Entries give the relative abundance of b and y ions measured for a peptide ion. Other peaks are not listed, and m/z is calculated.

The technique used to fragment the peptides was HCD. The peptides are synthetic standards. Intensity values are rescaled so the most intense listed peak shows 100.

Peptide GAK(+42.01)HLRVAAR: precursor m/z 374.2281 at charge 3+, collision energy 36
129.0659 | 12.00 <b2>
175.1190 | 45.00 <y1>
246.1561 | 7.00 <y2>
286.6850 | 22.00 <y5++>
299.1714 | 5.00 <b3>
317.1932 | 14.00 <y3>
343.2270 | 49.00 <y6++>
353.2114 | 2.00 <b6++>
411.7565 | 100.00 <y7++>
416.2616 | 26.00 <y4>
436.2303 | 2.00 <b4>
496.8092 | 52.00 <y8++>
532.3278 | 5.00 <y9++>

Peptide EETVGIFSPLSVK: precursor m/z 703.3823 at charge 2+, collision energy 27
147.1128 | 5.00 <y1>
246.1812 | 2.00 <y2>
259.0925 | 14.00 <b2>
333.2133 | 3.00 <y3>
360.1401 | 18.01 <b3>
459.2086 | 3.00 <b4>
516.2300 | 5.00 <b5>
543.3501 | 15.00 <y5>
574.3397 | 1.00 <y11++>
629.3141 | 4.00 <b6>
630.3821 | 23.00 <y6>
777.4505 | 66.02 <y7>
890.5346 | 16.00 <y8>
947.5560 | 100.00 <y9>
1046.6245 | 17.00 <y10>
1147.6721 | 14.00 <y11>

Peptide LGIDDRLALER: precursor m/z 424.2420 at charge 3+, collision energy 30
171.1128 | 5.00 <b2>
175.1190 | 8.00 <y1>
379.2376 | 10.00 <y6++>
417.2456 | 2.00 <y3>
436.7511 | 29.00 <y7++>
488.2827 | 3.00 <y4>
494.2645 | 16.00 <y8++>
550.8066 | 18.01 <y9++>
579.3173 | 100.00 <y10++>
601.3668 | 2.00 <y5>
854.4730 | 1.00 <b8>

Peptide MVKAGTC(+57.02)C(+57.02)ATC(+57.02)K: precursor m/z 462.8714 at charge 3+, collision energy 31
147.1128 | 28.00 <y1>
231.1162 | 18.01 <b2>
307.1435 | 40.99 <y2>
320.1331 | 8.00 <y5++>
400.1484 | 10.00 <y6++>
408.1911 | 49.00 <y3>
479.2282 | 52.98 <y4>
487.2697 | 5.00 <b5>
578.7490 | 100.00 <y10++>
588.3174 | 10.00 <b6>
628.2832 | 50.98 <y11++>
639.2589 | 54.00 <y5>
799.2896 | 13.00 <y6>
900.3372 | 6.00 <y7>
957.3587 | 29.00 <y8>
1028.3958 | 56.98 <y9>

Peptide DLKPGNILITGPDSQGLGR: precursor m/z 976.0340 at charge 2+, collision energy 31
175.1190 | 6.00 <y1>
229.1183 | 5.00 <b2>
232.1404 | 4.00 <y2>
345.2245 | 1.00 <y3>
357.2133 | 3.00 <b3>
402.2459 | 5.00 <y4>
454.2660 | 3.00 <b4>
511.2875 | 2.00 <b5>
530.3045 | 3.00 <y5>
617.3365 | 50.00 <y6>
625.3304 | 3.00 <b6>
732.3635 | 1.00 <y7>
738.4145 | 8.00 <b7>
797.9310 | 29.00 <y16++>
829.4163 | 16.00 <y8>
851.4985 | 4.00 <b8>
861.9785 | 31.01 <y17++>
886.4377 | 45.00 <y9>
918.5205 | 13.00 <y18++>
964.5826 | 7.00 <b9>
987.4854 | 81.01 <y10>
1065.6302 | 2.00 <b10>
1100.5695 | 52.98 <y11>
1122.6517 | 1.00 <b11>
1213.6536 | 56.01 <y12>
1326.7375 | 12.00 <y13>
1334.7314 | 3.00 <b13>
1440.7805 | 5.00 <y14>
1497.8020 | 9.00 <y15>
1594.8547 | 100.00 <y16>

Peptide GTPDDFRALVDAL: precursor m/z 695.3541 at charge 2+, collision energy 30
132.1019 | 33.89 <y1>
159.0764 | 44.07 <b2>
203.1390 | 47.46 <y2>
318.1660 | 16.94 <y3>
417.2344 | 5.08 <y4>
487.2405 | 6.78 <b9++>
536.7747 | 18.64 <b10++>
616.3195 | 100.00 <y11++>
629.8068 | 3.39 <b12++>
757.4567 | 6.78 <y7>
789.3526 | 3.39 <b7>
860.3897 | 3.39 <b8>
904.5251 | 23.73 <y8>
973.4738 | 22.03 <b9>
1019.5520 | 18.64 <y9>
1072.5422 | 32.20 <b10>
1134.5790 | 18.64 <y10>
1187.5691 | 27.12 <b11>
1231.6317 | 54.25 <y11>
1258.6062 | 10.17 <b12>

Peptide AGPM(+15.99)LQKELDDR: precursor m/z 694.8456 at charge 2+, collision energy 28
175.1190 | 29.00 <y1>
226.1186 | 5.00 <b3>
290.1459 | 100.00 <y2>
373.1540 | 10.00 <b4>
405.1729 | 7.00 <y3>
486.2381 | 12.00 <b5>
508.7722 | 3.00 <y8++>
518.2569 | 12.00 <y4>
582.2899 | 2.00 <y9++>
614.2966 | 12.00 <b6>
630.8163 | 79.98 <y10++>
647.2995 | 23.00 <y5>
659.3270 | 28.00 <y11++>
742.3916 | 3.00 <b7>
775.3945 | 25.00 <y6>
871.4342 | 5.00 <b8>
903.4531 | 23.00 <y7>
984.5182 | 4.00 <b9>
1016.5371 | 15.00 <y8>
1099.5452 | 54.00 <b10>
1163.5725 | 3.00 <y9>
1214.5721 | 12.00 <b11>

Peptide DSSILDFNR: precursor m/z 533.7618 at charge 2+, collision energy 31
175.1190 | 4.00 <y1>
203.0663 | 6.00 <b2>
289.1619 | 3.00 <y2>
290.0983 | 8.00 <b3>
332.6743 | 2.00 <y5++>
403.1823 | 4.00 <b4>
436.2303 | 24.00 <y3>
551.2573 | 43.99 <y4>
664.3413 | 100.00 <y5>
777.4254 | 18.99 <y6>
864.4574 | 20.00 <y7>

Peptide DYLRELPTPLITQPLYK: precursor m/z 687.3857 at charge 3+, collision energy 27
147.1128 | 7.00 <y1>
279.0975 | 5.00 <b2>
310.1761 | 9.00 <y2>
375.2133 | 3.00 <y6++>
395.7083 | 9.00 <b6++>
423.2602 | 2.00 <y3>
431.7553 | 4.00 <y7++>
444.2347 | 12.00 <b7++>
494.7585 | 11.00 <b8++>
520.3130 | 48.00 <y4>
536.8237 | 100.00 <y9++>
543.2849 | 11.00 <b9++>
548.2827 | 2.00 <b4>
599.8270 | 9.00 <b10++>
635.8739 | 2.00 <y11++>
648.3715 | 13.00 <y5>
656.3690 | 3.00 <b11++>
677.3253 | 9.00 <b5>
706.8928 | 3.00 <b12++>
749.4192 | 70.02 <y6>
790.4094 | 54.98 <b6>
862.5033 | 64.99 <y7>
887.4622 | 2.00 <b7>
891.5298 | 3.00 <y15++>
975.5873 | 21.00 <y8>
988.5098 | 75.98 <b8>
1072.6401 | 36.01 <y9>
1173.6877 | 3.00 <y10>
1198.6466 | 18.01 <b10>
1270.7406 | 1.00 <y11>
1311.7307 | 1.00 <b11>

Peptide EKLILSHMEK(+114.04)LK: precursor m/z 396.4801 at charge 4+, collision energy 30
147.1128 | 83.98 <y1>
258.1448 | 26.00 <b2>
260.1969 | 28.00 <y2>
371.2289 | 50.98 <b3>
450.2420 | 89.01 <y6++>
484.3130 | 18.99 <b4>
493.7580 | 100.00 <y7++>
502.3347 | 18.99 <y3>
541.2892 | 22.00 <b9++>
550.3000 | 85.01 <y8++>
606.8421 | 17.00 <y9++>
631.3774 | 42.99 <y4>
762.4178 | 83.98 <y5>
899.4767 | 10.00 <y6>
986.5088 | 12.00 <y7>

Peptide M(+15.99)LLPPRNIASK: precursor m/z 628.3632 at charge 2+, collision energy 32
147.1128 | 21.00 <y1>
234.1448 | 15.00 <y2>
261.1267 | 41.99 <b2>
305.1819 | 5.00 <y3>
374.2108 | 41.99 <b3>
441.7614 | 18.99 <y8++>
498.3035 | 7.00 <y9++>
555.3104 | 8.00 <b10++>
785.4628 | 8.00 <y7>
882.5156 | 100.00 <y8>
995.5997 | 16.00 <y9>
1022.5815 | 7.00 <b9>
1109.6135 | 6.00 <b10>

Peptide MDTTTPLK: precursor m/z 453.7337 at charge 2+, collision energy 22
147.1128 | 7.00 <y1>
247.0747 | 52.98 <b2>
330.7000 | 2.00 <y6++>
348.1224 | 6.00 <b3>
357.2496 | 16.00 <y3>
458.2973 | 11.00 <y4>
559.3450 | 18.99 <y5>
660.3926 | 93.99 <y6>
775.4196 | 100.00 <y7>

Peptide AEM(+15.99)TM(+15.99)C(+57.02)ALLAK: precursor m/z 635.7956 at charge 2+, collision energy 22
147.1128 | 18.01 <y1>
201.0870 | 15.00 <b2>
218.1499 | 38.99 <y2>
331.2340 | 31.01 <y3>
348.1224 | 16.00 <b3>
444.3181 | 11.00 <y4>
449.1701 | 5.00 <b4>
515.3552 | 6.00 <y5>
535.7558 | 100.00 <y9++>
596.2054 | 7.00 <b5>
600.2771 | 12.00 <y10++>
675.3858 | 22.00 <y6>
756.2361 | 2.00 <b6>
822.4212 | 18.99 <y7>
827.2733 | 6.00 <b7>
923.4689 | 40.99 <y8>
940.3573 | 18.01 <b8>
1053.4414 | 17.00 <b9>
1070.5043 | 21.00 <y9>
1124.4785 | 12.00 <b10>

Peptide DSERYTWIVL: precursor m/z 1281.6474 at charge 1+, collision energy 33
332.1089 | 3.00 <b3>
488.2100 | 30.00 <b4>
651.2733 | 7.00 <b5>
752.3210 | 9.00 <b6>
938.4003 | 10.00 <b7>
950.5458 | 30.00 <y7>
1051.4844 | 16.00 <b8>
1079.5884 | 4.00 <y8>
1150.5527 | 25.00 <b9>
1166.6205 | 100.00 <y9>